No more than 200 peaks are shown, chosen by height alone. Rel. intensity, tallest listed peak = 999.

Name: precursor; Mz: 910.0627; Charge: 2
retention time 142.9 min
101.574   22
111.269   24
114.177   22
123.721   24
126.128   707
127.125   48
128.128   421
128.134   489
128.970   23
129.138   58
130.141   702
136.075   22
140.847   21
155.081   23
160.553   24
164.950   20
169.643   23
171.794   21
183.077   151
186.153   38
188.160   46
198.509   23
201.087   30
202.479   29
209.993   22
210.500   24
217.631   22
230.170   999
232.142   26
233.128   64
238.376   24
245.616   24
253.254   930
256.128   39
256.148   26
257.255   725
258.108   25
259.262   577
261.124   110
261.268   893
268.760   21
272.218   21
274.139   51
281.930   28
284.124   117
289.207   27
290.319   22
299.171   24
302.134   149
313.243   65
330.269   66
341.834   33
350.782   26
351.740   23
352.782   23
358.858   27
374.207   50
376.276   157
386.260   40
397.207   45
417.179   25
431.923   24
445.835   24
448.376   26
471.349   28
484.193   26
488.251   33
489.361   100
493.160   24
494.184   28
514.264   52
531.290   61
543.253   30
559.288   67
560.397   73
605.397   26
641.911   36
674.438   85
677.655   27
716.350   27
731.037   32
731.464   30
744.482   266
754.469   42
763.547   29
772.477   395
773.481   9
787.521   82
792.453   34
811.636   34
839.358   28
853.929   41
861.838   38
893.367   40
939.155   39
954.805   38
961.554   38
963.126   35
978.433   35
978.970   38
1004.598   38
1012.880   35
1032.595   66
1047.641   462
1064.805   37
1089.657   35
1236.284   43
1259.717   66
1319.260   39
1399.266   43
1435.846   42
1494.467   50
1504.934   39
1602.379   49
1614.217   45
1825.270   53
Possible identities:
  [Acetyl]-SATLK[TMT6plex]PYLNAIK[TMT6plex]: 99%
Calculated mass: 1818.1021 Da
Mass error: +4.8 ppm
Matched intensity: 51%
Bond coverage: 8 of 11
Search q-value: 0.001
Source protein: Actin-related protein 2/3 complex subunit 4 (MGAL_10B047496, A0A8B6DGJ7)
Protein positions: 7-18
Organism: Mytilus galloprovincialis
What each peak is: 230.170 is intact tag; 126.128 is tag reporter; 130.141 is tag reporter; 128.134 is tag reporter; 1047.641 is y7+; 128.128 is tag reporter; 772.477 is b5+; 744.482 is a5+; 376.276 is y1+; 183.077 is b2-H2O+; 302.134 is b3+; 284.124 is b3-H2O+; 489.361 is y2+; 674.438 is y4+; 787.521 is y5+; 560.397 is y3+; 559.288 is PYLNA internal; 1259.717 is b9+; 1032.595 is b7+; 129.138 is tag reporter; 274.139 is a3+; 374.207 is PYL internal; 127.125 is tag reporter; 397.207 is b4-H2O+; 754.469 is b5-H2O+; 1004.598 is a7+; 488.251 is PYLN internal; 201.087 is b2+; 731.464 is LK[TMT6plex]PY internal; 471.349 is y2-H2O+; 299.171 is LNA internal; 136.075 is immonium Y; 773.481 is b5+ 13C

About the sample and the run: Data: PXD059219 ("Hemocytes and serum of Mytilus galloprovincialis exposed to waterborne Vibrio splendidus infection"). The sample under study is from Mytilus galloprovincialis. Hemolymph pools centrifuged into hemocytes and serum; urea/thiourea/CHAPS lysis, acetone precipitation, TCEP/IAA, trypsin digestion; TMT-10plex labelling (5 control, 5 infected), high-pH reversed-phase fractionation into 8 fractions; nanoLC-MS/MS on LTQ-Orbitrap Elite. Proteins were cut into peptides with trypsin. Source instrument: LTQ Orbitrap Elite.